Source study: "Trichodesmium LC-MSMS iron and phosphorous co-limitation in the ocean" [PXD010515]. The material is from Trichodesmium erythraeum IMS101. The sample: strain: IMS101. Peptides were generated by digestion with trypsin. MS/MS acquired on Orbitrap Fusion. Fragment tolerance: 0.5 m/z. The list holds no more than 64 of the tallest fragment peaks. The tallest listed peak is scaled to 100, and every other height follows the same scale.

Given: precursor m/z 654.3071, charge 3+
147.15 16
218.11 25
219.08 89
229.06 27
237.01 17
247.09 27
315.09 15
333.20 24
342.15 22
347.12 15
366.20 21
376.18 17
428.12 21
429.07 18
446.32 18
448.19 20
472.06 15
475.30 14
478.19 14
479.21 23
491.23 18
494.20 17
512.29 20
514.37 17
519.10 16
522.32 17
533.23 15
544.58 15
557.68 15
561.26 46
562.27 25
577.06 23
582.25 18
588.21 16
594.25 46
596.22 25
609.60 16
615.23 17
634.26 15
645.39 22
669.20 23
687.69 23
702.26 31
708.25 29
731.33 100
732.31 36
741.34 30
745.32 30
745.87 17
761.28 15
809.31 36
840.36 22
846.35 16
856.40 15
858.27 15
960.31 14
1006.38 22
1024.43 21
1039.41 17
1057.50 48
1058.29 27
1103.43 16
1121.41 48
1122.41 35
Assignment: VFNNLHDPSQTM(+15.99)IDDAK
Confidence in the match: firm
PTMs: oxidation on M12
Monoisotopic mass: 1959.8996 Da
Precursor mass error: -0.1 ppm
Share of listed intensity explained: 36%
Backbone bonds with an ion: 10 of 16
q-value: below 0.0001
Species: Trichodesmium erythraeum
Residues whose order the peaks leave open: V1-F2, H6-D7, P8-Q10
Peak annotations:
147.15 16 y1
218.11 25 y2
219.08 89 a2
229.06 27 b2-H2O
237.01 17 ?
247.09 27 b2
315.09 15 y3-H2O
333.20 24 y3 or a3
342.15 22 ?
347.12 15 ?
366.20 21 ?
376.18 17 ?
428.12 21 ?
429.07 18 ?
446.32 18 ?
448.19 20 y4
472.06 15 ?
475.30 14 b4
478.19 14 ?
479.21 23 ?
491.23 18 ?
494.20 17 ?
512.29 20 ?
514.37 17 ?
519.10 16 ?
522.32 17 ?
533.23 15 ?
544.58 15 ?
557.68 15 ?
561.26 46 y5
562.27 25 ?
577.06 23 b10^2
582.25 18 ?
588.21 16 b5
594.25 46 ?
596.22 25 ?
609.60 16 ?
615.23 17 ?
634.26 15 ?
645.39 22 ?
669.20 23 ?
687.69 23 ?
702.26 31 ?
708.25 29 y6
731.33 100 ?
732.31 36 ?
741.34 30 ?
745.32 30 ?
745.87 17 ?
761.28 15 ?
809.31 36 y7
840.36 22 b7
846.35 16 ?
856.40 15 ?
858.27 15 ?
960.31 14 ?
1006.38 22 b9-H2O or y9-H2O
1024.43 21 y9 or b9
1039.41 17 ?
1057.50 48 ?
1058.29 27 ?
1103.43 16 ?
1121.41 48 y10
1122.41 35 y10 iso1